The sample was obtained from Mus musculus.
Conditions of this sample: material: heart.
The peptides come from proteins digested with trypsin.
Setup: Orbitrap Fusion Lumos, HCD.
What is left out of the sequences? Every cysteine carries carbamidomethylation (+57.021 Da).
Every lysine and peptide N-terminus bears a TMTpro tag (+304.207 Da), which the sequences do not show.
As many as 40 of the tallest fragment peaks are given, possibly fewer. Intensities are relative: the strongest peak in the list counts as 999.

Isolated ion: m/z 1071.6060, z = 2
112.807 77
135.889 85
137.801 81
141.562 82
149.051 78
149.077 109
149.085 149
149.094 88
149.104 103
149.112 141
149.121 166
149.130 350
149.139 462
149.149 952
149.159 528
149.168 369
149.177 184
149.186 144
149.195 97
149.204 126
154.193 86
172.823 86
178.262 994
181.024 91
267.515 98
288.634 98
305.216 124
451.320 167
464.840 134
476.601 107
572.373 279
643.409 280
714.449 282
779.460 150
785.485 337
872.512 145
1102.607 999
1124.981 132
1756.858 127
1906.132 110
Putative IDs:
  PGLAAASPAPPEAQEK (prob. 0.99)
Modifications: only the fixed ones
Formula: C83[13C]14H158N20[15N]4O29
Calculated monoisotopic mass: 2141.1978 Da
Mass error: -0.1 ppm
Matched intensity: 30%
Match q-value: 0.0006
Taxon: Mus musculus
Precursor neutral mass: 2141.197 Da
Stretches of unproven order: P1-L3, P8-A9, P10-E12, A13-E15
Fragment ions:
| m/z | ion |
|---|---|
| 305.216 | cleaved tag |
| 451.320 | y1 |
| 572.373 | b3 |
| 643.409 | b4 |
| 714.449 | b5 |
| 779.460 | y4 |
| 785.485 | b6 |
| 872.512 | b7 |
| 1102.607 | y7 |